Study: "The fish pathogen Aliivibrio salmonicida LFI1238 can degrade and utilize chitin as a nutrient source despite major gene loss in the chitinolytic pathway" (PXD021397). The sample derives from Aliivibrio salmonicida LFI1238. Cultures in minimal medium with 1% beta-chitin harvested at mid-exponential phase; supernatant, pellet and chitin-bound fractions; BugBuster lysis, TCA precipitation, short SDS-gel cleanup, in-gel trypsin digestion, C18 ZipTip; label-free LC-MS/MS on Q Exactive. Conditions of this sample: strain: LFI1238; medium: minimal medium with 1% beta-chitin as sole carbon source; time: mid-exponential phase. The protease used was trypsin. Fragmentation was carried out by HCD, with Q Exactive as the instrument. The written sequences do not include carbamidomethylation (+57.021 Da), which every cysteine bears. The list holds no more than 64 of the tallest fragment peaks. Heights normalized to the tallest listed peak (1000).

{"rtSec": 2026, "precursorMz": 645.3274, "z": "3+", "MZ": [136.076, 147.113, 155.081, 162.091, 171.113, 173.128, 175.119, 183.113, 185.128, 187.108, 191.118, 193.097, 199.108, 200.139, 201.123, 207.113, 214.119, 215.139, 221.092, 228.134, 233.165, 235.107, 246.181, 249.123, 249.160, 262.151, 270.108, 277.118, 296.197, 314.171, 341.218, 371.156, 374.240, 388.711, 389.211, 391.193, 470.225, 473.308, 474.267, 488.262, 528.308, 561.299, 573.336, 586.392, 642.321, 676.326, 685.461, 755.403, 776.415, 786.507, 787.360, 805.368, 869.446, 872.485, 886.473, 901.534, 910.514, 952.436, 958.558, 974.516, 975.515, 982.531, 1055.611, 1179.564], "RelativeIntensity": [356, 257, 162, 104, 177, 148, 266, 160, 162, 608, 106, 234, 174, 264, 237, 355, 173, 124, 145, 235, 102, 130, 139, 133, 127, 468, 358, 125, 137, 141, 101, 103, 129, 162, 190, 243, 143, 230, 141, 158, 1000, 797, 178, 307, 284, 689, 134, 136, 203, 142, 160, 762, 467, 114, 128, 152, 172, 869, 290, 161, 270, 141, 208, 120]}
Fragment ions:
175.119  y1
262.151  y2
341.218  int. INI
391.193  y3
561.299  y5
642.321  b6
676.326  y6
755.403  b7
787.360  y7-H2O
805.368  y7
869.446  b8
952.436  y8
982.531  b9
1179.564  y10
Peptide: IKNGNDINIFEDGLESR
Conf.: 0.99
Mods: none
Formula: C82H132N24O30
Theoretical neutral mass: 1932.9541 Da
Mass error: +3.2 ppm
Protein: NAD dependent epimerase/dehydratase (VSAL_I3029, B6EHD6)
Residues: 241-257
Protein's organism: Aliivibrio salmonicida
Observed mass: 1932.960 Da
Stretches of unproven order: I1-D6, G13-L14
Likely interfering peptide: FSPGDTVIVQVK (2+, m/z 645.36): y1 147.113, b2 235.107, y2 246.181, y3 374.240, y4 473.308, y5 586.392, y6 685.461, y7 786.507, y8 901.534, y9 958.558, y10 1055.611